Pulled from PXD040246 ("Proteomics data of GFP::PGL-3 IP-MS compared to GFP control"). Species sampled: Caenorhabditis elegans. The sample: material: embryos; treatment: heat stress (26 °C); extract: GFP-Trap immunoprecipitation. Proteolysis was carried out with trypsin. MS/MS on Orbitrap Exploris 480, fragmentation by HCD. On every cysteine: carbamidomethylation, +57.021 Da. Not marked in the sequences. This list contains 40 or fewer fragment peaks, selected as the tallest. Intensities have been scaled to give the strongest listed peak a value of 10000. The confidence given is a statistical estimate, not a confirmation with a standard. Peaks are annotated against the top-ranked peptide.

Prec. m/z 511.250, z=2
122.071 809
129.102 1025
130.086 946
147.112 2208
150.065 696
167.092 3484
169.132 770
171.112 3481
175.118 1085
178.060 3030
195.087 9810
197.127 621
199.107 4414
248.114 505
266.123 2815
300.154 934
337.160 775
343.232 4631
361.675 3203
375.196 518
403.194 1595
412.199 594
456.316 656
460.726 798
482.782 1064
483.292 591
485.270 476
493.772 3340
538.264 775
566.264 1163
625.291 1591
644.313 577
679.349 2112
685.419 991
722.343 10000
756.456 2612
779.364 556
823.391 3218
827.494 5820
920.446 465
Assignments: a2 (171.11), y1 (175.12), b2 (199.11), b3 (300.15), y6 2+ (361.68), y3 (375.20), y7-H2O 2+ (403.19), y7 2+ (412.20), y8 2+ (460.73), y4 (538.26), y5 (625.29), y6 (722.34), y7 (823.39), y8 (920.45)
Top hit: TPTPSYAER
ID confidence: 99%
Alternative assignments: none
Modifications: none | Bonds covered: 7 of 8 | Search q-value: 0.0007 | Precursor neutral mass: 1020.485 Da